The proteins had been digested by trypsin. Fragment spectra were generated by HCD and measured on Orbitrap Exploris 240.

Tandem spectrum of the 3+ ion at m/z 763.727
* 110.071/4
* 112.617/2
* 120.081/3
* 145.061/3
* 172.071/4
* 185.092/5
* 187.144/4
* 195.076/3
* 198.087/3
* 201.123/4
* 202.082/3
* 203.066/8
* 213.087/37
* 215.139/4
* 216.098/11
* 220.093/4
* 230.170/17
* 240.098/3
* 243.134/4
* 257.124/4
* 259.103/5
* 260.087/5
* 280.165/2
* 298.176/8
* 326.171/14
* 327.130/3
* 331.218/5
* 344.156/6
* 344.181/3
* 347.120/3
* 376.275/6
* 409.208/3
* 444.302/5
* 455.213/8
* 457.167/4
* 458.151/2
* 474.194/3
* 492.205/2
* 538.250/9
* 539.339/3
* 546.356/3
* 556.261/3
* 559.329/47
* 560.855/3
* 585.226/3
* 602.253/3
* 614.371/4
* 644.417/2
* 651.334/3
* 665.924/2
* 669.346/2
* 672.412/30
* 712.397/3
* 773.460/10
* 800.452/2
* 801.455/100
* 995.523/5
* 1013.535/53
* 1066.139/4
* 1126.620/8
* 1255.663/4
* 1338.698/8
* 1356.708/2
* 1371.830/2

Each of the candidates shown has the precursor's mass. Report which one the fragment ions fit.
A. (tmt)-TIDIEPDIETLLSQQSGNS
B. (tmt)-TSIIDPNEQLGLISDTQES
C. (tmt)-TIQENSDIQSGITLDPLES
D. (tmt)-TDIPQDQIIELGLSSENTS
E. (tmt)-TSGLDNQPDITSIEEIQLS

(tmt)-TIDIEPDIETLLSQQSGNS, option A.

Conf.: very high, 99%
Marked peaks: 145.061 -> SG internal, 172.071 -> GN internal, 185.092 -> PD-28 internal, 187.144 -> TL-28 internal, 198.087 -> SQ-18 internal, 201.123 -> LS internal, 202.082 -> y2-18, 203.066 -> y2-17, 213.087 -> PD internal, 215.139 -> TL internal, 216.098 -> SQ internal, 220.093 -> y2, 230.170 -> tag ion, 243.134 -> IE internal, 257.124 -> QQ internal, 259.103 -> y3-18, 260.087 -> y3-17, 326.171 -> PDI internal, 331.218 -> b1, 344.156 -> SQQ internal, 344.181 -> IET internal, 347.120 -> y4-17, 444.302 -> b2, 455.213 -> DIEP internal, 474.194 -> y5-18, 492.205 -> y5, 556.261 -> PDIET internal, 559.329 -> b3, 602.253 -> y6-18, 644.417 -> a4, 669.346 -> PDIETL internal, 672.412 -> b4, 773.460 -> a5, 801.455 -> b5, 995.523 -> b7-18, 1013.535 -> b7, 1126.620 -> b8, 1255.663 -> b9, 1338.698 -> b10-18, 1356.708 -> b10